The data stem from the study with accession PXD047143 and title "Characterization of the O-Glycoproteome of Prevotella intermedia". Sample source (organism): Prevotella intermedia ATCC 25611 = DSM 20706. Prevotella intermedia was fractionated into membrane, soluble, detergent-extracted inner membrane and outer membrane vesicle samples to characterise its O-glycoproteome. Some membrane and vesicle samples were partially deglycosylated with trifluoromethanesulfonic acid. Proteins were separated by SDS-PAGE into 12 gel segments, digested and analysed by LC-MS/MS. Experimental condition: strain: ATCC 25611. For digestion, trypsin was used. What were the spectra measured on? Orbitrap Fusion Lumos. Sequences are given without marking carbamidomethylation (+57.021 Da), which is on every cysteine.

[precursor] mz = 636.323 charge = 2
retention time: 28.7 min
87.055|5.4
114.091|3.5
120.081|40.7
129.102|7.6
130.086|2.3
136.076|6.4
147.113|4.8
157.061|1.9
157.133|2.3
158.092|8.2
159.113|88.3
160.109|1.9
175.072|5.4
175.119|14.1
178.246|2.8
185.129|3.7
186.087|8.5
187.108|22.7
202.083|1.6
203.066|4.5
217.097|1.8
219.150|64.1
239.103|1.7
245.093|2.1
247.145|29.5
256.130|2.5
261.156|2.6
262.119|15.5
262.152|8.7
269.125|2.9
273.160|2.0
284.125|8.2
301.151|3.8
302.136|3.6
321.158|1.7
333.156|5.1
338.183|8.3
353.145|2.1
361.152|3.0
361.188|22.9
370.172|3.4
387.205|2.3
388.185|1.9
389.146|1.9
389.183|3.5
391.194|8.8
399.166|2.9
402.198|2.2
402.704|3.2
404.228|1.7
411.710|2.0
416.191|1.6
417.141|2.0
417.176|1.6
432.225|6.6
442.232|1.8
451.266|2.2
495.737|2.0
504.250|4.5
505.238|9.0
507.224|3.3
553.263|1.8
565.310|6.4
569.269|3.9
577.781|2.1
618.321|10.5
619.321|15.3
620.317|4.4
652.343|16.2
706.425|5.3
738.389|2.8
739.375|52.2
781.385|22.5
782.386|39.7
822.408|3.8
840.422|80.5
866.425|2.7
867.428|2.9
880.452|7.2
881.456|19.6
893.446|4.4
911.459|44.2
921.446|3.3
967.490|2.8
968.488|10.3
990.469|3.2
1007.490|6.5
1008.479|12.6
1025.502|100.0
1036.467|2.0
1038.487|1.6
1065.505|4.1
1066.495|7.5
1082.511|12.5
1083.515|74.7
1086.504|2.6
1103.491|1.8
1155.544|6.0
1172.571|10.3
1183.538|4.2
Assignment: VFNATSSNIYR
Estimated probability: 99%
PTMs: none
Formula: C56H86N16O18
Calculated mass: 1270.6306 Da
Bond coverage: 10 of 10
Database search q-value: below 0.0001
Measured neutral mass: 1270.631 Da
Explained peaks: 175.119 = y_1, 338.183 = y_2, 451.266 = y_3, 565.310 = y_4, 652.343 = y_5, 739.375 = y_6, 840.422 = y_7, 911.459 = y_8, 1025.502 = y_9, 1172.571 = y_10, 247.145 = b_2, 361.188 = b_3, 432.225 = b_4, 158.092 = y_1-17, 321.158 = y_2-17, 822.408 = y_7-18, 411.710 = y_7-18^2+, 893.446 = y_8-18, 1007.490 = y_9-18, 1008.479 = y_9-17, 504.250 = y_9-18^2+, 1155.544 = y_10-17, 577.781 = y_10-18^2+, 219.150 = a_2, 404.228 = a_4, 157.061 = SS-18 internal, 175.072 = SS internal, 186.087 = NA internal, 202.083 = SN internal, 262.119 = FN internal, 333.156 = FNA internal, 402.198 = SSNI internal, 87.055 = imm(N), 120.081 = imm(F), 136.076 = imm(Y)
Further peaks fit a co-eluting peptide: SVNSVYLDESR (2+, m/z 634.81): 187.108 = b_2, 262.152 = y_2, 301.151 = b_3, 388.185 = b_4, 391.194 = y_3, 1082.511 = y_9